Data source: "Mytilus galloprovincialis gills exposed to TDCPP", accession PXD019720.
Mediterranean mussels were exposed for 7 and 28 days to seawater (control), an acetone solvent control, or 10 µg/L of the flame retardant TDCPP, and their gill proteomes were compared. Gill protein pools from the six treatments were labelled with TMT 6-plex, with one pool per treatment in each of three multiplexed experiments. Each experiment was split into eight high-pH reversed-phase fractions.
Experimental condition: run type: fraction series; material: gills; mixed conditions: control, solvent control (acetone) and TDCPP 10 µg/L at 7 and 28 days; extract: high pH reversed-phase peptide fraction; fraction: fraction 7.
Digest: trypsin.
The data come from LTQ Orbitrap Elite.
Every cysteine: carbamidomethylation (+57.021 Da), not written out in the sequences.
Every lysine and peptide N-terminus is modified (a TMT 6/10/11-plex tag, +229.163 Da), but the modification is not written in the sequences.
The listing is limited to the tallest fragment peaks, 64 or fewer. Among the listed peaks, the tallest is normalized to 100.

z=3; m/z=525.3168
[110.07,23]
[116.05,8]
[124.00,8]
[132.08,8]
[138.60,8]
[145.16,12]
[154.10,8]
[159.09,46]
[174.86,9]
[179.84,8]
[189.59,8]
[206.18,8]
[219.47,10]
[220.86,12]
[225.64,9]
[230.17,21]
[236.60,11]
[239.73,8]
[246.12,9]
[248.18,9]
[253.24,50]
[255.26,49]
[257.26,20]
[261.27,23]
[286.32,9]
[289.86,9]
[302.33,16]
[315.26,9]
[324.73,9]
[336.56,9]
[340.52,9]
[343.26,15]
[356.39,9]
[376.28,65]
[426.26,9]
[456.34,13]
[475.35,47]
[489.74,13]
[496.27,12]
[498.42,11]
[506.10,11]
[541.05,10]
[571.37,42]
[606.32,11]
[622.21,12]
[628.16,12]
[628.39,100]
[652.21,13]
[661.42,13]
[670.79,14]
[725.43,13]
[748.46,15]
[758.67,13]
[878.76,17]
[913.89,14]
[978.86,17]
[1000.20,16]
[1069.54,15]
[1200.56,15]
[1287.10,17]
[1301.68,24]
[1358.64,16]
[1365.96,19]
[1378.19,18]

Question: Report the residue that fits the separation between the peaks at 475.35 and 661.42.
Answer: The spacing comes out at 186.07. That corresponds to tryptophan (W), residue mass 186.08.

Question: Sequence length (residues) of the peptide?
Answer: Length: 10 residues.

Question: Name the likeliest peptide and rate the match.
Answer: ILDGPTSWVK
Probability correct: 0.99

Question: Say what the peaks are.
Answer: 376.28 y(1)+ +K; 475.35 y(2)+ +V; 661.42 y(3)+ +W; 748.46 y(4)+ +S; 343.26 b(1)+ +I; 456.34 b(2)+ +L; 571.37 b(3)+ +D; 628.39 b(4)+ +G; 725.43 b(5)+ +P; 315.26 a(1)+; 159.09 imm(W); 230.17 cleaved tag

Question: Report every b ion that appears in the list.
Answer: b1, b2, b3, b4 and b5.

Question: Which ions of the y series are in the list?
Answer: y1, y2, y3 and y4.

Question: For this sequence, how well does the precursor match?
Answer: A theoretical m/z of 525.3167 puts the error at +0.3 ppm.